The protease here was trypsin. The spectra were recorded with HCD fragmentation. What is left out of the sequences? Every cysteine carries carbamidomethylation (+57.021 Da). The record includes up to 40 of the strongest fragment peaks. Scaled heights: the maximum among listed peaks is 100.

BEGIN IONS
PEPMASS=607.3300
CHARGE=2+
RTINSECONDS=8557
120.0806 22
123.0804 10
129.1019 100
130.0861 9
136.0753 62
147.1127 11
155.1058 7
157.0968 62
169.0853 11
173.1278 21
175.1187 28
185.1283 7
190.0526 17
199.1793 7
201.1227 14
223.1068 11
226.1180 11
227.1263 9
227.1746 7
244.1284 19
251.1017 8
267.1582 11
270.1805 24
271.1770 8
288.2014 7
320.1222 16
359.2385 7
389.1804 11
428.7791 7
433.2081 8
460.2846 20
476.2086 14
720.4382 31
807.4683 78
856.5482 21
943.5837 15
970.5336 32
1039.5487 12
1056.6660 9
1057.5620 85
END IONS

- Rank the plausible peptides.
  (carb)-ISYSLFTALR, 99%

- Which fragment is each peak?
  - 120.0806: immonium F
- 129.1019: a1+
- 136.0753: immonium Y
- 157.0968: b1+
- 173.1278: internal SL-CO
- 175.1187: y1+
- 185.1283: internal AL
- 201.1227: internal SL
- 223.1068: internal SY-CO
- 226.1180: b2-H2O+
- 244.1284: b2+
- 251.1017: internal SY
- 271.1770: y2-NH3+
- 288.2014: y2+
- 359.2385: y3+
- 389.1804: b3-H2O+
- 460.2846: y4+
- 476.2086: b4-H2O+
- 720.4382: y6+
- 807.4683: y7+
- 970.5336: y8+
- 1039.5487: b9+
- 1057.5620: y9+

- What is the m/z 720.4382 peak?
  At m/z 720.4382: y6+, corresponding to the last 6 residues (LFTALR), charge 1+.

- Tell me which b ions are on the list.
  b1, b2 and b9.

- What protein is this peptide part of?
  Very-long-chain 3-oxoacyl-CoA reductase (HSD17B12, Q53GQ0), residues 26 to 35.

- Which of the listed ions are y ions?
  y1, y2, y3, y4, y6, y7, y8 and y9.